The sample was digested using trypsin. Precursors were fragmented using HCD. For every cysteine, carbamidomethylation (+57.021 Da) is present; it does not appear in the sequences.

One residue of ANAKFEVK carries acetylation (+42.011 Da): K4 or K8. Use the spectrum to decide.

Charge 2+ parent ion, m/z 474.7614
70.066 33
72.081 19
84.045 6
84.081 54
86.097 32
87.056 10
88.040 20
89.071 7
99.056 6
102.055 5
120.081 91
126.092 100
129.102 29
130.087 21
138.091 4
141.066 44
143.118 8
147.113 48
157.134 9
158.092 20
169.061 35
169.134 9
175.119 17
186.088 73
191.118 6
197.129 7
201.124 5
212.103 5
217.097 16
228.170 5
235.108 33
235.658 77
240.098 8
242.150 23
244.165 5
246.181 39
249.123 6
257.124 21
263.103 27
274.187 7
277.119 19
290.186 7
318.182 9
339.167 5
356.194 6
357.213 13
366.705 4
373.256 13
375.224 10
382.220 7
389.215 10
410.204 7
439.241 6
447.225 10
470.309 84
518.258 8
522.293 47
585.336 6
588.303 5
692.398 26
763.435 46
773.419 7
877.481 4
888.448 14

y1 at 147.113, y2 at 246.181 and y4 at 522.293 can be explained by K4 but not by K8. The modification is on K4: ANAK(ac)FEVK.

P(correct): 0.90
Peak assignments: immonium V 72.081 | immonium E-H2O 84.045 | immonium K-NH3 84.081 | immonium N 87.056 | immonium E 102.055 | immonium F 120.081 | immonium K(ac)-NH3 126.092 | y1-H2O 129.102 | y1-NH3 130.087 | immonium K(ac) 143.118 | y1 147.113 | a2 158.092 | b2-NH3 169.061 | b2 186.088 | y2-H2O 228.170 | b3-NH3 240.098 | y2 246.181 | b3 257.124 | NAK(ac) internal 356.194 | y3-H2O 357.213 | y3 375.224 | y6 2+ 382.220 | b4-NH3 410.204 | y7 2+ 439.241 | K(ac)FE internal 447.225 | AK(ac)FE internal 518.258 | y4 522.293 | y5 692.398 | y6 763.435 | y7 877.481